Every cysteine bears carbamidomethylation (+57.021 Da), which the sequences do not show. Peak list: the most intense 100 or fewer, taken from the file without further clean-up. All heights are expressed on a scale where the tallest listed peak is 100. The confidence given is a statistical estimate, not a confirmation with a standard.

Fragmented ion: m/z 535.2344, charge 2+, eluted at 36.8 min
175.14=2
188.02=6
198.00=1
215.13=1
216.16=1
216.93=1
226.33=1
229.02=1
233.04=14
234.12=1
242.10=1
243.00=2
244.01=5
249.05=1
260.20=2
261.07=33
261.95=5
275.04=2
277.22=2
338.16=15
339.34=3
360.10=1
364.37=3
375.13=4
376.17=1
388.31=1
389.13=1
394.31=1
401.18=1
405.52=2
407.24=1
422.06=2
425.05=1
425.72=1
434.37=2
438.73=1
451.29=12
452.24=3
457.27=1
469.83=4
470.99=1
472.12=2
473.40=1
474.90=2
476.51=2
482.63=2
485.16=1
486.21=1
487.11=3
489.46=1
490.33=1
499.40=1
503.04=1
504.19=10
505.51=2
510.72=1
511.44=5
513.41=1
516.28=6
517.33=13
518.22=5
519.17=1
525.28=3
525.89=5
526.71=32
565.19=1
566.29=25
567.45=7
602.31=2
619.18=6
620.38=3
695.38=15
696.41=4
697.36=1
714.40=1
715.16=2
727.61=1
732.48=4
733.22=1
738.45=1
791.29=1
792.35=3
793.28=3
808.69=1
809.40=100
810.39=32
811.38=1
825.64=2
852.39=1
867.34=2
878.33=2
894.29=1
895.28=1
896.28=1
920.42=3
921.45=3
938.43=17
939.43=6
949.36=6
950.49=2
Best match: MENEDIYR [0.99]
Mods: none; Elemental formula: C44H68N12O17S; Theoretical neutral mass: 1068.4546 Da; Species: Thermaerobacillus caldiproteolyticus; Observed mass: 1068.454 Da; Residues the ladder does not order: none
Matched peaks: 809.40 [y6]; 261.07 [b2]; 810.39 [y6 isotope]; 526.71 [parent-H2O^2]; 566.29 [y4]; 938.43 [y7]; 338.16 [y2]; 695.38 [y5]; 233.04 [a2]; 451.29 [y3]; 504.19 [b4]; 567.45 [y4 isotope]; 939.43 [y7 isotope]; 619.18 [b5]; 696.41 [y5 isotope]; 375.13 [b3]; 469.83 [y7^2]; 921.45 [y7-NH3]; 487.11 [b4-NH3]; 792.35 [y6-NH3]; 920.42 [y7-H2O]; 452.24 [y3 isotope]; 620.38 [b5 isotope]; 175.14 [y1]; 243.00 [b2-H2O]

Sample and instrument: The biological material was derived from Thermaerobacillus caldiproteolyticus. The sample: strain: 1A02591; material: culture supernatant (secretome); medium: casein medium (0.3% casein, 0.2% yeast extract, artificial seawater, pH 7.5); time: 12 h growth at 55°C; extract: TCA/acetone precipitated proteins, trypsin digest; genome: JAEILW000000000. Proteolysis was carried out with trypsin. Data were collected with CID fragmentation on LTQ Orbitrap Elite. Fragment masses are of low resolution, good to about 0.5 m/z.